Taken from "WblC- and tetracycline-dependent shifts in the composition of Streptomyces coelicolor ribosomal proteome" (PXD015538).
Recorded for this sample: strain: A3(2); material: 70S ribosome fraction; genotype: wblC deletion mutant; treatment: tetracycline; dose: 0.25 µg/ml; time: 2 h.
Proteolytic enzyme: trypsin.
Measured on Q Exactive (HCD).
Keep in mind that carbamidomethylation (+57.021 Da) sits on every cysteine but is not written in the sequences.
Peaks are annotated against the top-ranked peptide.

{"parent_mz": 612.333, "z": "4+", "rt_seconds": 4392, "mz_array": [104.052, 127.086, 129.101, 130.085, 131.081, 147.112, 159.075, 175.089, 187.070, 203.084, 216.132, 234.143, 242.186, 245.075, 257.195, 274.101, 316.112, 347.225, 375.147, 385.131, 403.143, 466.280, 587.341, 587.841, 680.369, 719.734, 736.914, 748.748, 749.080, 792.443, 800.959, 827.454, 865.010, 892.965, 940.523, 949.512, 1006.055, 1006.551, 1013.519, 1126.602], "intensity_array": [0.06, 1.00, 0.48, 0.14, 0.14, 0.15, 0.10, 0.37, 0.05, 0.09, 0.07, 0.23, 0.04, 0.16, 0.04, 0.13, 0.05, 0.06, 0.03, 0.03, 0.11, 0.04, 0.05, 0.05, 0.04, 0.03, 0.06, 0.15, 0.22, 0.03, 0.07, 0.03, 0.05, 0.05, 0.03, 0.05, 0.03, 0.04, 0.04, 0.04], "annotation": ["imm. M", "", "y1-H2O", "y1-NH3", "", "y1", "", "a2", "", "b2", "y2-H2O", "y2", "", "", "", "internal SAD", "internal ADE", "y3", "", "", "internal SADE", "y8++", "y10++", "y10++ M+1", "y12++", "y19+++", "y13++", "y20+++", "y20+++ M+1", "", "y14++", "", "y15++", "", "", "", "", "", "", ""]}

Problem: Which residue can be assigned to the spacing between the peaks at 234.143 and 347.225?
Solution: The distance between the peaks is 113.082, which fits the residue mass of leucine or isoleucine (L/I), 113.084.

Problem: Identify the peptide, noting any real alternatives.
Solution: AMSADEIKKLADLESREVLLSK (prob. 99%)

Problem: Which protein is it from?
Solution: Large ribosomal subunit protein uL10 (rplJ, P41103), residues 114 to 135.